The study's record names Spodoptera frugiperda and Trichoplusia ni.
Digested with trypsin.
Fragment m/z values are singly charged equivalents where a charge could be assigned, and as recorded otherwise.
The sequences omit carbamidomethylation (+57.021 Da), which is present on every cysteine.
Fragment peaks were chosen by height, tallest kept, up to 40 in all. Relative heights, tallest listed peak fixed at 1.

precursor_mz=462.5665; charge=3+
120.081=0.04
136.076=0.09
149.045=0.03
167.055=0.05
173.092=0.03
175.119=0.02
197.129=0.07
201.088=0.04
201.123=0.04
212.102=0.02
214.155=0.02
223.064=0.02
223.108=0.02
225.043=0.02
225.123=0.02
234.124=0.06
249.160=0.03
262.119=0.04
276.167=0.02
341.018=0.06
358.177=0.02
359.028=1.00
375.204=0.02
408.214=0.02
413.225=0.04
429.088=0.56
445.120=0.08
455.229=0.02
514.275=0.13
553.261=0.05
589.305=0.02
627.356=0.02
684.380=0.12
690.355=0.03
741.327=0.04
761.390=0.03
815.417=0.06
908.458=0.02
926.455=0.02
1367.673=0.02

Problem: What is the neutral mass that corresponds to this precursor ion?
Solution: The neutral mass is 1384.678 Da, from (m/z − 1.00728) × 3.

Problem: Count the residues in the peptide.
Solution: Length: 12 residues.

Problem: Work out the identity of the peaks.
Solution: 175.119: y1, 276.167: y2, 413.225: y3, 514.275: y4, 627.356: y5, 684.380: y6, 815.417: y7, 408.214: y7++, 926.455: y8-H2O, 225.123: b2-NH3, 553.261: b5-H2O, 741.327: b7-H2O, 214.155: a2

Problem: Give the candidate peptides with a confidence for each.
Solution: QLEAEMGITHTR
Posterior probability: 0.99

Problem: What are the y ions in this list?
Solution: y1, y2, y3, y4, y5, y6 and y7.